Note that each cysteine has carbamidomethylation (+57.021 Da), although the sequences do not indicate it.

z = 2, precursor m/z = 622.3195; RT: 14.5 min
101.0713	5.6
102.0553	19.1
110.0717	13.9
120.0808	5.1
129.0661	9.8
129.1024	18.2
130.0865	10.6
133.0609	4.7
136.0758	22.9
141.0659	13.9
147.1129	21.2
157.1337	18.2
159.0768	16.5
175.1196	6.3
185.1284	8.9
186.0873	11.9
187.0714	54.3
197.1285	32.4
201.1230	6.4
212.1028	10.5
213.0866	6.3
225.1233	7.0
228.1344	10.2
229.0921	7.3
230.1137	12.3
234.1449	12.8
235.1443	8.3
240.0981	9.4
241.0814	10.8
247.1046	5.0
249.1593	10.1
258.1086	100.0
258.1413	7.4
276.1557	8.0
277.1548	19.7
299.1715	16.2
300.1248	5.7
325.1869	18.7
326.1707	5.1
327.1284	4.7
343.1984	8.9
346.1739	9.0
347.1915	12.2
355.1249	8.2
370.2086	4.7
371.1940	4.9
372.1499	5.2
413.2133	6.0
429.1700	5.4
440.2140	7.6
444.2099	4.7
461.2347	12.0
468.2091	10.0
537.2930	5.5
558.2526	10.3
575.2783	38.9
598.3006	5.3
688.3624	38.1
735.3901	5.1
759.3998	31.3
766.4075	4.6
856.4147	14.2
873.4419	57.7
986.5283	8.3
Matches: {"ADALNAINNAEK": 0.99}
Modifications: none; Formula: C51H86N16O20; Monoisotopic mass: 1242.6204 Da; Backbone bonds with an ion: 10 of 11; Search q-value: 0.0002; Measured neutral mass: 1242.624 Da; Residues the ladder does not order: A1-D2
Peak annotations:
101.0713	5.6 <none>
102.0553	19.1 <imm. E>
110.0717	13.9 <none>
120.0808	5.1 <none>
129.0661	9.8 <none>
129.1024	18.2 <y1-H2O>
130.0865	10.6 <y1-NH3>
133.0609	4.7 <none>
136.0758	22.9 <none>
141.0659	13.9 <none>
147.1129	21.2 <y1>
157.1337	18.2 <int. AL-CO>
159.0768	16.5 <a2>
175.1196	6.3 <none>
185.1284	8.9 <int. AL>
186.0873	11.9 <int. NA>
187.0714	54.3 <b2>
197.1285	32.4 <none>
201.1230	6.4 <none>
212.1028	10.5 <none>
213.0866	6.3 <none>
225.1233	7.0 <none>
228.1344	10.2 <int. LN>
229.0921	7.3 <int. NN>
230.1137	12.3 <a3>
234.1449	12.8 <none>
235.1443	8.3 <none>
240.0981	9.4 <b3-H2O>
241.0814	10.8 <none>
247.1046	5.0 <none>
249.1593	10.1 <none>
258.1086	100.0 <b3>
258.1413	7.4 <none>
276.1557	8.0 <y2>
277.1548	19.7 <none>
299.1715	16.2 <int. ALN>
300.1248	5.7 <none>
325.1869	18.7 <none>
326.1707	5.1 <none>
327.1284	4.7 <none>
343.1984	8.9 <a4>
346.1739	9.0 <none>
347.1915	12.2 <y3>
355.1249	8.2 <none>
370.2086	4.7 <int. ALNA>
371.1940	4.9 <b4>
372.1499	5.2 <none>
413.2133	6.0 <int. NAIN>
429.1700	5.4 <int. NNAE>
440.2140	7.6 <none>
444.2099	4.7 <y4-NH3>
461.2347	12.0 <y4>
468.2091	10.0 <b5-NH3>
537.2930	5.5 <none>
558.2526	10.3 <y5-NH3>
575.2783	38.9 <y5>
598.3006	5.3 <none>
688.3624	38.1 <y6>
735.3901	5.1 <none>
759.3998	31.3 <y7>
766.4075	4.6 <none>
856.4147	14.2 <y8-NH3>
873.4419	57.7 <y8>
986.5283	8.3 <y9>

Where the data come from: Sample organism: Saccharomyces cerevisiae. The digest was prepared with trypsin. Fragmentation by HCD; spectra measured on Q Exactive HF.